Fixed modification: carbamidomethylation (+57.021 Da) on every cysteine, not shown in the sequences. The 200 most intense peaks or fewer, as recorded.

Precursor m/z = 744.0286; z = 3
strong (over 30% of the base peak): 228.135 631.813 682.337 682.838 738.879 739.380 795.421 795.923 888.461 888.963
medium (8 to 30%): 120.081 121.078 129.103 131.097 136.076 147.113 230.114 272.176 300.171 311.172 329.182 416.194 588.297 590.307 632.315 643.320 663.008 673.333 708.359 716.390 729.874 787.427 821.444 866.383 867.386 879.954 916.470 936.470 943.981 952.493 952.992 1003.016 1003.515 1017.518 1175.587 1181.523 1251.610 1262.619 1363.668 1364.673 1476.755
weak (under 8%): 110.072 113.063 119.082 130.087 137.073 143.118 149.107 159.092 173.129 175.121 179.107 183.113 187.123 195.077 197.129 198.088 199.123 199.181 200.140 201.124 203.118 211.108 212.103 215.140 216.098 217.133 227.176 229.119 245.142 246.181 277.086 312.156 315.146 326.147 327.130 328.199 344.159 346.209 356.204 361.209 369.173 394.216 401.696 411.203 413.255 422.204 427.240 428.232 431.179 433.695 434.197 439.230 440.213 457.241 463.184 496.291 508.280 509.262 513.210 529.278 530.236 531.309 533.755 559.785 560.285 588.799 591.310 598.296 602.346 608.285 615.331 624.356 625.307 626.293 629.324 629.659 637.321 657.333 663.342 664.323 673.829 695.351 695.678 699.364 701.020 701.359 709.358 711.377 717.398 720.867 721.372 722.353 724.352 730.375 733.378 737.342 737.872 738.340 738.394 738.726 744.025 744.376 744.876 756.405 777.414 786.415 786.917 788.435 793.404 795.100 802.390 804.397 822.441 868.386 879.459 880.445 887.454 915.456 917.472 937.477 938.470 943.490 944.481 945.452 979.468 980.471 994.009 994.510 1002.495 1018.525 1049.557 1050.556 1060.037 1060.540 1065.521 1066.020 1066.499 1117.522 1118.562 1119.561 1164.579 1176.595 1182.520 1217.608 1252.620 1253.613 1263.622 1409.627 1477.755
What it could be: {"RAQAYM(ox)ELSDLDLAEFDVK": 0.99}
Error: +0.7 ppm
Backbone bonds with an ion: 16 of 18
Protein: Peptidyl-prolyl cis-trans isomerase FKBP62 (FKBP62, Q38931)
Observed mass: 2229.064 Da
Order taken from the database: R1-Q3
Peak annotations: 120.081 [Imm-F] | 129.103 [y1-H2O] | 130.087 [y1-NH3] | 136.076 [Imm-Y] | 147.113 [y1] | 246.181 [y2] | 356.204 [b3] | 361.209 [y3] | 369.173 [b6(2+)] | 427.240 [b4] | 431.179 [SDLD internal] | 433.695 [b7(2+)] | 434.197 [AQAY internal] | 463.184 [AEFD internal] | 508.280 [y4] | 533.755 [b9(2+)] | 590.307 [b5] | 591.310 [b5+i] | 637.321 [y5] | 673.333 [b6-CH4SO] | 708.359 [y6] | 709.358 [y6+i] | 737.342 [b6] | 738.340 [b6+i] | 744.025 [parent(3+)] | 802.390 [b7-CH4SO] | 821.444 [y7] | 822.441 [y7+i] | 866.383 [b7] | 867.386 [b7+i] | 868.386 [b7+2i] | 936.470 [y8] | 937.477 [y8+i] | 938.470 [y8+2i] | 979.468 [b8] | 980.471 [b8+i] | 1002.495 [b9-CH4SO] | 1049.557 [y9] | 1050.556 [y9+i] | 1066.499 [b9] | 1117.522 [b10-CH4SO] | 1164.579 [y10] | 1181.523 [b10] | 1182.520 [b10+i] | 1251.610 [y11] | 1252.620 [y11+i] | 1253.613 [y11+2i] | 1409.627 [b12]

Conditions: Organism of origin: Arabidopsis thaliana. The sample: material: aerial parts; treatment: wind 4 m/s for 5 min; genotype: MKK2-TurboID transgenic. MS/MS acquired on Orbitrap Fusion Lumos.